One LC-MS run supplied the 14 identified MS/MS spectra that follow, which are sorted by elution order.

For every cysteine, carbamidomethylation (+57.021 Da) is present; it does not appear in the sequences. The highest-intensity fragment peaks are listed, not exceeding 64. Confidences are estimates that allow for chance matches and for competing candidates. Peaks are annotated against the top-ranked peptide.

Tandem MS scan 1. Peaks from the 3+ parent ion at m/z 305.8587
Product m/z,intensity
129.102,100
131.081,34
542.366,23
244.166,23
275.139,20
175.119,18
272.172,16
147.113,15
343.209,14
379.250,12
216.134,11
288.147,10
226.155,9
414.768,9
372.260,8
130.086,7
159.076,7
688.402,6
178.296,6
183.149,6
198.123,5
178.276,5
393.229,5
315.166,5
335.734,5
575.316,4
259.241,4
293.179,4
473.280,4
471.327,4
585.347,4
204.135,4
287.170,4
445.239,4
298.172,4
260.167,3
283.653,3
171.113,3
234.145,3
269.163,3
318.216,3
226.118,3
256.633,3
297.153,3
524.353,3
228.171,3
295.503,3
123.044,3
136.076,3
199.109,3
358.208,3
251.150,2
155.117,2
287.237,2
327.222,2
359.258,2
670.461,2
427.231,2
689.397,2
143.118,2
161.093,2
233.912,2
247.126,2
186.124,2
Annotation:
ion	m/z
y1-H2O	129.102
y1-NH3	130.086
a2	131.081
y1	147.113
b2	159.076
y2-H2O	226.155
y2	244.166
int ASK-H2O	269.163
int ASK	287.170
y6-NH3++	327.222
y6++	335.734
int ASKA	358.208
y3	372.260
y7++	379.250
y8++	414.768
b5-H2O	427.231
b5	445.239
y4	471.327
y5	542.366
y6	670.461
First choice: SASKAVKPK, probability 0.99
Explained intensity: 56%; Source protein: Histone H1.2 (H1-2, P15864); Measured neutral mass: 914.554 Da

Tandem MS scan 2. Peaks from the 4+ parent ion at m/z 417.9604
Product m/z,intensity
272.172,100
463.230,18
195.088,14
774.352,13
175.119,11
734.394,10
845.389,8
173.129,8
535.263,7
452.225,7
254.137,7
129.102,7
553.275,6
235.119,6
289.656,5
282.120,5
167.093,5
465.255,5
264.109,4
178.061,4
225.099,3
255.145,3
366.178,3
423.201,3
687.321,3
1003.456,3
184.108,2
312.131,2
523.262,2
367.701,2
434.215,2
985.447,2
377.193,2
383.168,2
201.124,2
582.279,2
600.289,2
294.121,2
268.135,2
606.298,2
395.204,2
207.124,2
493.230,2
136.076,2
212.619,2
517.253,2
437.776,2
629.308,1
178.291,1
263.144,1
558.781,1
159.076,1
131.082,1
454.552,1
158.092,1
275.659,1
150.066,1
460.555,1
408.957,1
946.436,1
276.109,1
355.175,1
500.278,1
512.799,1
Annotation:
ion	m/z
int GT-CO	131.082
y1-NH3	158.092
int GT	159.076
a2	167.093
int SL-CO	173.129
y1	175.119
b2	195.088
int SL	201.124
int HP-CO	207.124
int HS	225.099
int HP	235.119
y2-NH3	255.145
b3-H2O	264.109
b6-H2O++	268.135
y2	272.172
b3	282.120
int SSH-H2O	294.121
int SSH	312.131
int HID	366.178
y6++	367.701
b4-H2O	377.193
int ASSH	383.168
b4	395.204
b5-H2O	434.215
b5	452.225
int PHID	463.230
y4	500.278
y9++	523.262
b6-H2O	535.263
b6	553.275
y10++	558.781
b7-H2O	606.298
y12-NH3++	629.308
y6	734.394
First choice: GHSLGTASSHPHIDPR, probability 0.99
Explained intensity: 73%; Source protein: Deubiquitinating protein VCPIP1 (Vcpip1, Q8CDG3); Measured neutral mass: 1667.812 Da

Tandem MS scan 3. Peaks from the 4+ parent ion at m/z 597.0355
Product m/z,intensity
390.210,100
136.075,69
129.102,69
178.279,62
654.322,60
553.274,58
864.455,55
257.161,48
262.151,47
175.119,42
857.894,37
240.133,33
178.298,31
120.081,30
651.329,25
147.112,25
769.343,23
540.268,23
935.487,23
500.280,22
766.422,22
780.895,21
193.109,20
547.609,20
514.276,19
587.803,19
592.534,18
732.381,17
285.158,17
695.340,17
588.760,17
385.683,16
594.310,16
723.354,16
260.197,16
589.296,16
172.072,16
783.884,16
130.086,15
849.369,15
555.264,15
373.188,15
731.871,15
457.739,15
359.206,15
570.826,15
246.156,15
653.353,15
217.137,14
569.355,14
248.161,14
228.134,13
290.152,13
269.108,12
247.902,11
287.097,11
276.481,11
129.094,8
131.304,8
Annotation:
ion	m/z
imm F	120.081
imm Y	136.075
b3	172.072
y1	175.119
int GGL	228.134
int PAA	240.133
a4	257.161
y2	262.151
b4	285.158
int NGD	287.097
y3-NH3	373.188
y3	390.210
y4	553.274
p-H2O++++	592.534
b14++	651.329
y5	654.322
b8	732.381
y6	769.343
b19-NH3++	857.894
First choice: GGGLFGSRKPAASDSGNGDTYQSR, probability 0.90
Explained intensity: 46%; Source protein: ATP-dependent RNA helicase DDX4 (Ddx4, Q61496); Measured neutral mass: 2384.113 Da

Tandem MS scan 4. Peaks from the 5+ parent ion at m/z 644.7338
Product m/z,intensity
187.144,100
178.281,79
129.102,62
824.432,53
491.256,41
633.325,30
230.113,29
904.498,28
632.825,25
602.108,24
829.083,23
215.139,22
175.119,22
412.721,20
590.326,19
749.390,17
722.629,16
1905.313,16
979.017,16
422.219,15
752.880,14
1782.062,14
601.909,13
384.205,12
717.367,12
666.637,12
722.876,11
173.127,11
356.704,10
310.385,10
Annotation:
ion	m/z
y1	175.119
a2	187.144
b2	215.139
int TQ	230.113
y7++	412.721
y11+++	422.219
y4	491.256
y5	590.326
y26^5	601.909
y26^5 13C	602.108
y11++	632.825
y11++ 13C	633.325
y19+++	717.367
y7	824.432
y22+++	829.083
First choice: TITQYKYTAGVRNPPQHPNTQPHVSTQR, probability 0.90
Explained intensity: 58%; Source protein: Polyadenylate-binding protein (Pabpc6, Q9D4E6); Measured neutral mass: 3218.633 Da

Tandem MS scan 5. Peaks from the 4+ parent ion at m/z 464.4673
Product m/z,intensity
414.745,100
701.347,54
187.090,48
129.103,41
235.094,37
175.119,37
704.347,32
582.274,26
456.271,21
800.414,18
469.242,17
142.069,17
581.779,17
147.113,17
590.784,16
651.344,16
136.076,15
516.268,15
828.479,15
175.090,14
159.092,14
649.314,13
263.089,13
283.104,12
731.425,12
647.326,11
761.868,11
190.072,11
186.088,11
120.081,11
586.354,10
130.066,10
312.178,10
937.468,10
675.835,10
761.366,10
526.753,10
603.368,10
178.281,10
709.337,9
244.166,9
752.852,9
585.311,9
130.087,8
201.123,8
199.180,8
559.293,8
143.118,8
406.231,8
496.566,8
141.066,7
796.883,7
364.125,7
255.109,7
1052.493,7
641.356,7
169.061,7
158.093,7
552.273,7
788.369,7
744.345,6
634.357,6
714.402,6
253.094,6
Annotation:
ion	m/z
imm F	120.081
y1-NH3	158.093
y1	175.119
int AN	186.088
a2	235.094
int DH	253.094
b2	263.089
y2	312.178
y8++	469.242
y4	516.268
y9++	526.753
y10-H2O++	581.779
y10-NH3++	582.274
y10++	590.784
y11++	647.326
y12++	675.835
y6	701.347
y13++	704.347
y14-NH3++	752.852
y14++	761.366
y14++ 13C	761.868
y15-NH3++	788.369
y15++	796.883
y7	800.414
y8	937.468
y9	1052.493
First choice: MMANGGIQDHVGQGFHR, probability 0.99
Explained intensity: 43%; Source protein: Spermatogenesis-associated protein 20 (Spata20, Q80YT5); Measured neutral mass: 1853.840 Da

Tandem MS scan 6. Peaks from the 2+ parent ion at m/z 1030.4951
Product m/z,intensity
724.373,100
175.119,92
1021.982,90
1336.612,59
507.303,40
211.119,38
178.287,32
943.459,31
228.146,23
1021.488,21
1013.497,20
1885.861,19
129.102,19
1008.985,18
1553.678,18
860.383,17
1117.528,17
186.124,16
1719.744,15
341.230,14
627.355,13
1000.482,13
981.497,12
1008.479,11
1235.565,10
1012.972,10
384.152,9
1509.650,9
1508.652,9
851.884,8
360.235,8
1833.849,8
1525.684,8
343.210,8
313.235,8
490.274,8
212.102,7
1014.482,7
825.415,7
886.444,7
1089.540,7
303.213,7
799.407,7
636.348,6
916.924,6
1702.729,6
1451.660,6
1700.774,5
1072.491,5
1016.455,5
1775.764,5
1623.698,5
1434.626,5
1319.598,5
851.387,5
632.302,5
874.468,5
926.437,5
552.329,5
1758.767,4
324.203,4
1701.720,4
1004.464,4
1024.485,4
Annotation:
ion	m/z
y1	175.119
int GK	186.124
b2-NH3	211.119
int PN	212.102
b2	228.146
y2	303.213
a3	313.235
b3-NH3	324.203
b3	341.230
y3-NH3	343.210
y3	360.235
int PNGD	384.152
y4-NH3	490.274
y4	507.303
b5	552.329
y5	636.348
b7	724.373
y6	799.407
b8	825.415
y15-H2O++	851.387
y15-H2O++ 13C	851.884
y15++	860.383
y7	886.444
y16++	916.924
y8-NH3	926.437
y8	943.459
p-H2O++	1021.488
p-NH3++	1021.982
y9	1072.491
b10	1117.528
y10	1235.565
y11-NH3	1319.598
y11	1336.612
y12-NH3	1434.626
y12	1451.660
y13	1508.652
y13 13C	1509.650
a14	1525.684
b14	1553.678
b15	1700.774
y15-NH3	1702.729
y15	1719.744
b17	1885.861
First choice: ARLPNGDTYEGSYEFGKR, probability 0.99
Explained intensity: 79%; Source protein: Radial spoke head 1 homolog (Rsph1, Q8VIG3); Measured neutral mass: 2058.976 Da

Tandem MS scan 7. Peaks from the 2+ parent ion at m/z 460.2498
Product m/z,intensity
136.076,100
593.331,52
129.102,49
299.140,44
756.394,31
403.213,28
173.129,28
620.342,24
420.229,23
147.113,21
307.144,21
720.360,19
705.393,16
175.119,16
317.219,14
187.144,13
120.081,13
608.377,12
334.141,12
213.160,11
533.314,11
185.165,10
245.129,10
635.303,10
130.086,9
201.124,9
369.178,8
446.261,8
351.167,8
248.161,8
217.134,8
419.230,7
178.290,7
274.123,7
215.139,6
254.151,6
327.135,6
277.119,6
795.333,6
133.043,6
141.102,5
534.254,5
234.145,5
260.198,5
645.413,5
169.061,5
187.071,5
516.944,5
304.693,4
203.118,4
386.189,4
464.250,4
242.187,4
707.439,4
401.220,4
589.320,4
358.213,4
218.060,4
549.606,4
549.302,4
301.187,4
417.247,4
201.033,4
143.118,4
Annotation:
ion	m/z
y1-H2O	129.102
y1-NH3	130.086
imm C(cam)	133.043
y1	147.113
b2-H2O	169.061
b2	187.071
y2	307.144
y6-H2O++	358.213
b4-H2O	369.178
y3	420.229
y4	533.314
y5	620.342
First choice: EGLSLLCK, probability 0.99
Explained intensity: 23%; Source protein: Leucine-rich repeat-containing protein 23 (Lrrc23, O35125); Measured neutral mass: 918.485 Da

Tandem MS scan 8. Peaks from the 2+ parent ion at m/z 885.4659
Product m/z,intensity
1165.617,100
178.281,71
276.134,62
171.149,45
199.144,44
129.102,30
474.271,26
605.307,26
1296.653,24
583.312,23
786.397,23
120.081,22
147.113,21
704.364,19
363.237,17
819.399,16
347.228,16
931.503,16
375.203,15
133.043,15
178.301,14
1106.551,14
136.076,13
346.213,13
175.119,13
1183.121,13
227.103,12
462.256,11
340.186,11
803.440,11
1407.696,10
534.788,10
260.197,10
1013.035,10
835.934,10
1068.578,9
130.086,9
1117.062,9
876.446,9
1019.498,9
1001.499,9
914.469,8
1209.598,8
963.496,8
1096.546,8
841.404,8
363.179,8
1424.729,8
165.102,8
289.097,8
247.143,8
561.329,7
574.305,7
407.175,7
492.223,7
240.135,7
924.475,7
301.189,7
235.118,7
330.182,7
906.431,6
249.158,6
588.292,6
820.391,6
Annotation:
ion	m/z
imm F	120.081
y1-H2O	129.102
y1-NH3	130.086
y1	147.113
a2	171.149
b2	199.144
int PH	235.118
int VF	247.143
y2	260.197
int FQ	276.134
b3	346.213
y3	347.228
int PHQ	363.179
int VFQ	375.203
int FQM	407.175
y4	462.256
b4	474.271
int PHQE	492.223
y9++	534.788
y5	561.329
y10-H2O++	574.305
y10++	583.312
b5-NH3	588.292
b5	605.307
y13++	786.397
y7	803.440
y14++	835.934
p-H2O++	876.446
y8-NH3	914.469
y8	931.503
y9	1068.578
y10	1165.617
b10	1209.598
y11	1296.653
y12-NH3	1407.696
y12	1424.729
First choice: VVFQMPHQEIVDSLK, probability 0.99
Explained intensity: 66%; Source protein: Piwi-like protein 2 (Piwil2, Q8CDG1); Measured neutral mass: 1768.917 Da

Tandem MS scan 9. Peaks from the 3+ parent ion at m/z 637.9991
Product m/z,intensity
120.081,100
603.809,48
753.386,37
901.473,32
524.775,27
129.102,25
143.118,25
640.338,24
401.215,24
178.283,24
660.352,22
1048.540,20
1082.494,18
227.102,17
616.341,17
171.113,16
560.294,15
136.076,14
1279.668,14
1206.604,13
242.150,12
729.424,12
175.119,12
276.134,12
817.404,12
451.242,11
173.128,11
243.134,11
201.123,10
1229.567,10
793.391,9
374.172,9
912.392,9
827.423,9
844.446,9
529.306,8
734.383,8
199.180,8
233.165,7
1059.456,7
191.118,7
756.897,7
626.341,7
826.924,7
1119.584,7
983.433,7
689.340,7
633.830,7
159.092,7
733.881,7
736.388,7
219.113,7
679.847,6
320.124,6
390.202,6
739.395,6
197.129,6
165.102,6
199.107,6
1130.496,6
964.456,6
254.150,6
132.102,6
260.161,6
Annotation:
ion	m/z
imm F	120.081
y1	132.102
y2-H2O	242.150
y2-NH3	243.134
y2	260.161
int EFP	374.172
y3-NH3	390.202
b11++	640.338
b13++	753.386
b14++	826.924
b14++ 13C	827.423
b11	1279.668
First choice: KLTGKDVNFEFPEFQL, probability 0.90
Explained intensity: 27%; Source protein: Small ribosomal subunit protein eS7 (Rps7, P62082); Measured neutral mass: 1910.975 Da
Apparently also in the isolation window: VASILHDDCAFLSAFGDLSKPER [z=4] - b2 171.113, y1 175.119, y3 401.215, y4 529.306, y5 616.341, y6 729.424, y8 901.473, y9 1048.540, b10 1082.494, y10 1119.584, y11 1206.604, b11 1229.567

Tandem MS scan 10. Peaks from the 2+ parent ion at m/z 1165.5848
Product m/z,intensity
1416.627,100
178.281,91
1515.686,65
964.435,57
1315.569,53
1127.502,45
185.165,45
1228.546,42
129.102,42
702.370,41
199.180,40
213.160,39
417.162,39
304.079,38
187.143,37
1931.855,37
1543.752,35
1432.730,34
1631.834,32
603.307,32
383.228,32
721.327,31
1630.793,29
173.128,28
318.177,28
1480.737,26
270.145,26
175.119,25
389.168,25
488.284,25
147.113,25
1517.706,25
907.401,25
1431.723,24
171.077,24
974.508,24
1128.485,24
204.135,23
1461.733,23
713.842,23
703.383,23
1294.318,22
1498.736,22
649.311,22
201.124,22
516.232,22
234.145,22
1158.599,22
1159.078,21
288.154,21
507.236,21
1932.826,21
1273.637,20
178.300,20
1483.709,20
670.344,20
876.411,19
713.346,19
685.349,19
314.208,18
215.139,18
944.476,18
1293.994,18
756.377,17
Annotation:
ion	m/z
y1-H2O	129.102
y1	147.113
a2	173.128
b2	201.124
y2	204.135
b3-H2O	270.145
b3	288.154
y3	318.177
b4-H2O	383.228
y5	488.284
y6	603.307
y7-NH3	685.349
y7	702.370
b14	1515.686
First choice: SLSLNWAQGDNSLEIVDGLNGK, probability 0.90
Explained intensity: 22%; Source protein: Adenosine deaminase domain-containing protein 1 (Adad1, Q5SUE7); Measured neutral mass: 2329.155 Da

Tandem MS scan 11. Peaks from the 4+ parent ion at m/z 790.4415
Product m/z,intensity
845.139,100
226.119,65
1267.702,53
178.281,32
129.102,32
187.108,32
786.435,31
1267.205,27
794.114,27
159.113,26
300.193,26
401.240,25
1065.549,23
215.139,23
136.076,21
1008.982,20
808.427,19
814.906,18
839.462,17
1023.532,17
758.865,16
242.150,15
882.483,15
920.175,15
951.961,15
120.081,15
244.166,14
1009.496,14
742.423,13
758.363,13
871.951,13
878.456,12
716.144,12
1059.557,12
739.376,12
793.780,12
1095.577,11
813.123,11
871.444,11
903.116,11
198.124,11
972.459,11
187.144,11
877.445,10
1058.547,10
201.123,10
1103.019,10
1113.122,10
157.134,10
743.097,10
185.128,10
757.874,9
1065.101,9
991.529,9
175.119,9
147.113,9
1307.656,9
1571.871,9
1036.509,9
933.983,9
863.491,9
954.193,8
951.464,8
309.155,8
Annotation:
ion	m/z
imm F	120.081
y1-H2O	129.102
imm Y	136.076
y1	147.113
a2	159.113
b2	187.108
y2	244.166
b3	300.193
int PGPG	309.155
b4	401.240
y20+++	742.423
y14++	786.435
y22+++	793.780
y22+++ 13C	794.114
y7	808.427
y24+++	845.139
y26+++	920.175
y20++	1113.122
y24++	1267.205
y24++ 13C	1267.702
y14	1571.871
First choice: SVLTPQPGPGPPFALKPGVFLHLYVSNTPK, probability 0.90
Explained intensity: 47%; Source protein: Adenosine deaminase domain-containing protein 2 (Adad2, Q9D5P4); Measured neutral mass: 3157.737 Da

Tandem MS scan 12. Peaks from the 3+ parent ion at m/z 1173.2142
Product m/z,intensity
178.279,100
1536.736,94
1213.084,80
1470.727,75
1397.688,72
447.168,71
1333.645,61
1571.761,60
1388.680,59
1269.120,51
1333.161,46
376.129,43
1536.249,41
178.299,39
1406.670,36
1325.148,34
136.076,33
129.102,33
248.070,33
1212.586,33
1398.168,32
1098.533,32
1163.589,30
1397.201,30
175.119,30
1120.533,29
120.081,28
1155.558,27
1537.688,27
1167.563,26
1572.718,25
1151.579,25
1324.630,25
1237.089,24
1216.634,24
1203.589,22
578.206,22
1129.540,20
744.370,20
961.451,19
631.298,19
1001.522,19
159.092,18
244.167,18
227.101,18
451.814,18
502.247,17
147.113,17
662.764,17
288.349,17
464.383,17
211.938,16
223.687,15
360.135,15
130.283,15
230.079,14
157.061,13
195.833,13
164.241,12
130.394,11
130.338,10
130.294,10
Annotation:
ion	m/z
imm F	120.081
y1-H2O	129.102
imm Y	136.076
y1	147.113
b2	248.070
int CQA	360.135
b3	376.129
b4	447.168
y4	502.247
b5	578.206
y5	631.298
y6	744.370
y19++	1155.558
y20-H2O++	1203.589
y20++	1212.586
y20++ 13C	1213.084
y21++	1269.120
y22-NH3++	1324.630
y22++	1333.161
y23-NH3++	1388.680
y23++	1397.201
y24++	1470.727
y25++	1536.249
y26++	1571.761
First choice: SCQAMFQQINDSFRLGTQEYLQQLESHMK, probability 0.90
Explained intensity: 46%; Source protein: Enhancer of mRNA-decapping protein 4 (Edc4, Q3UJB9); Measured neutral mass: 3516.621 Da

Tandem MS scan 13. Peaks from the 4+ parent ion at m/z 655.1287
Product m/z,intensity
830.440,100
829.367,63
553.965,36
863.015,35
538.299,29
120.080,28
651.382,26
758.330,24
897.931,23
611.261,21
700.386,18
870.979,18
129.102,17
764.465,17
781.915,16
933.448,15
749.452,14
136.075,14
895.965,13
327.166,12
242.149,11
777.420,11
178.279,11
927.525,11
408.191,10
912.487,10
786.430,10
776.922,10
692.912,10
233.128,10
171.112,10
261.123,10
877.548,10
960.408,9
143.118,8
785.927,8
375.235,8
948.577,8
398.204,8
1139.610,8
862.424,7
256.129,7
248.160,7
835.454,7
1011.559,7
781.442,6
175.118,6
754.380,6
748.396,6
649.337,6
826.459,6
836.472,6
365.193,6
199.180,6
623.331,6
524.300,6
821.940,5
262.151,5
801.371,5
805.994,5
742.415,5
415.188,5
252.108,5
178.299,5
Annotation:
ion	m/z
imm F	120.080
imm Y	136.075
y1	175.118
y2	262.151
y3	375.235
y4	538.299
y5	651.382
b14++	742.415
y6	764.465
b15-H2O++	776.922
b15-NH3++	777.420
b15++	785.927
b15++ 13C	786.430
b16-H2O++	826.459
b16++	835.454
b17++	870.979
y7	877.548
b18++	927.525
y8	948.577
First choice: KVPALKDGDFVLAESVAILLYLSR, probability 0.90
Explained intensity: 27%; Measured neutral mass: 2616.486 Da

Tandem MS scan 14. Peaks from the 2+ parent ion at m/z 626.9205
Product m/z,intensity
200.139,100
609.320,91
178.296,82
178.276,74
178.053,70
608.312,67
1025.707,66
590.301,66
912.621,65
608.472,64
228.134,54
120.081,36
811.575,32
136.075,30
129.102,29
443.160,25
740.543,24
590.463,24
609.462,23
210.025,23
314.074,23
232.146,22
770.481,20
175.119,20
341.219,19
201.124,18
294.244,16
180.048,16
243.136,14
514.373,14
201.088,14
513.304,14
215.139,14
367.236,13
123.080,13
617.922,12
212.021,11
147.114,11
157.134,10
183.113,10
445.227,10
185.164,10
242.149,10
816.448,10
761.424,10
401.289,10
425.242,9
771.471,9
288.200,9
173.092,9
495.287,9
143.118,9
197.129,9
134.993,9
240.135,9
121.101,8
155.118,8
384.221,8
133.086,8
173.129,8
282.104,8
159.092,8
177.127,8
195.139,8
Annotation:
ion	m/z
y1	175.119
a2	200.139
b2	228.134
y2	288.200
b3	341.219
y3	401.289
b4-NH3	425.242
b5-H2O	495.287
b5	513.304
y4	514.373
p-H2O++	617.922
y6	740.543
y7	811.575
y8	912.621
y9	1025.707
First choice: NILTAILLLLR, probability 0.99
Explained intensity: 29%; Source protein: Cilia- and flagella-associated protein 410 (Cfap410, Q8C6G1); Measured neutral mass: 1251.826 Da

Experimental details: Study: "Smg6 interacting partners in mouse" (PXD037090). The biological source of the sample is Mus musculus. Adult mouse testis lysate in nondenaturing buffer; IP with anti-SMG6, anti-SMG7 or rabbit IgG on Dynabeads Protein G; washed; nanoLC (C18, 30 min gradient) Orbitrap MS with HCD data-dependent acquisition. Protease: trypsin. Instrument and fragmentation method: LTQ Orbitrap Elite, HCD.